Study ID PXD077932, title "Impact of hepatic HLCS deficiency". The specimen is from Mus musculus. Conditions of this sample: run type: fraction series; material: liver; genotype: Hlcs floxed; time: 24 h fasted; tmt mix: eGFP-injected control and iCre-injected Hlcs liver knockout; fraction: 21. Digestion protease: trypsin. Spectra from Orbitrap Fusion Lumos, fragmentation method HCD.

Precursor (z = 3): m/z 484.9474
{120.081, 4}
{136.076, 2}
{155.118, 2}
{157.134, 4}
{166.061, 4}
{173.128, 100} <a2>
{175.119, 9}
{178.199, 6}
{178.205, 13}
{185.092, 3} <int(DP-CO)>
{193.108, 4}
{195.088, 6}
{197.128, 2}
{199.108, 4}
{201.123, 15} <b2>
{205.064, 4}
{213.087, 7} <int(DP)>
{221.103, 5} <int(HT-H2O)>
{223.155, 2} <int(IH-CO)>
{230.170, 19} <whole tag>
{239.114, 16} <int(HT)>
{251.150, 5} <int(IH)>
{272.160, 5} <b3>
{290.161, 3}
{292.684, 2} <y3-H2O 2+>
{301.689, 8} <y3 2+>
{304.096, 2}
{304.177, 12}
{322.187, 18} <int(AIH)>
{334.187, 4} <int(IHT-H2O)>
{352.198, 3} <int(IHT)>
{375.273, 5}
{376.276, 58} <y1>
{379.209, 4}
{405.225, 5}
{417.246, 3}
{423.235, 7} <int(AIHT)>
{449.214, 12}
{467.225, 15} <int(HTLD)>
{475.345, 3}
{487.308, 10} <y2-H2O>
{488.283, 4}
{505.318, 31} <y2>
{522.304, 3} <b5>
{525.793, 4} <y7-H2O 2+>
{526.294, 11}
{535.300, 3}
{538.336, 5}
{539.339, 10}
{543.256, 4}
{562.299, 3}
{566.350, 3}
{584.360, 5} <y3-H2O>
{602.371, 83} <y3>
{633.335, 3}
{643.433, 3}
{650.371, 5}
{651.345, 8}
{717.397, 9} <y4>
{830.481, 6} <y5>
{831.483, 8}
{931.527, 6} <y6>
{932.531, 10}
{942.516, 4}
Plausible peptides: {"TVAIHTLDPEK(tmt)": 0.99}
Modified residues: a TMT 6/10/11-plex tag on K11
Molecular formula: C62[13C]4H110N15[15N]O20
Monoisotopic mass: 1451.8187 Da
Precursor mass error: +1.2 ppm
Intensity explained: 69%
Protein match: Complement C3 (C3, P01027)
Taxon: Mus musculus
Residues the ladder does not order: T1-V2, I4-H5